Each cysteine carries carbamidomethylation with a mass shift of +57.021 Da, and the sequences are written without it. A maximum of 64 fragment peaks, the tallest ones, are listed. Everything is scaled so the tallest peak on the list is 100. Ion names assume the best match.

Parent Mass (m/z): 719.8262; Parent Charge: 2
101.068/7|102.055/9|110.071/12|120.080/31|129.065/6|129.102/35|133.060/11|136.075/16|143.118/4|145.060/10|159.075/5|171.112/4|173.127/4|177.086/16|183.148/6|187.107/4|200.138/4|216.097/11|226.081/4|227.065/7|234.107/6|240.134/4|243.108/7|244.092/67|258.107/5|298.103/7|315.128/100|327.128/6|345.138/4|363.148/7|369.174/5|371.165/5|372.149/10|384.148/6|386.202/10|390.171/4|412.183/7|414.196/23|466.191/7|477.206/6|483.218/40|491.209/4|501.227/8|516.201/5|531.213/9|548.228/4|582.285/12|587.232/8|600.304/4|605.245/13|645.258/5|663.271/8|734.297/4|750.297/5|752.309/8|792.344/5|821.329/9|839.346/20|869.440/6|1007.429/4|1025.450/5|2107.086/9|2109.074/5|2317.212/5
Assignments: y2 +SA (177.09), y3 +G (234.11), y4 +E (363.15), y5 +Q (491.21), y6 +G (548.23), y7 +G (605.25), y8 +F (752.31), y9 +S (839.35), y11 +SV (1025.45), b2 +DQ (244.09), b3 +A (315.13), b4 +V (414.20), b5 +S (501.23), y2-18 (159.08), y4-18 (345.14), y7-18 (587.23), y8-18 (734.30), y9-18 (821.33), y11-18 (1007.43), b2-18 (226.08), b2-17 (227.07), b3-17 (298.10), b5-18 (483.22), b6-18 (582.29), a2 (216.10), a4 (386.20), internal-AV-28 (143.12), internal-GS (145.06), internal-AV (171.11), internal-VS (187.11), internal-GGQ (243.11), internal-QE (258.11), internal-GGQE (372.15), immonium E (102.06), immonium F (120.08)
Sequences that fit: {"DQAVSVSFGGQEGSA": "very high"}
Modified residues: none | Calculated mass: 1437.6372 Da | Precursor error: +0.4 ppm | Cleavages seen: 12 of 14 | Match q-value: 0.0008 | Order not shown by the fragments: D1-Q2, S14-A15

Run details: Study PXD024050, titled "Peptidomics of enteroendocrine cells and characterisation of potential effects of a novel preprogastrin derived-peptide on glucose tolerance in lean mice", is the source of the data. Sample species: Mus musculus. These are peptides measured without any protease digest. MS/MS acquired on Q Exactive.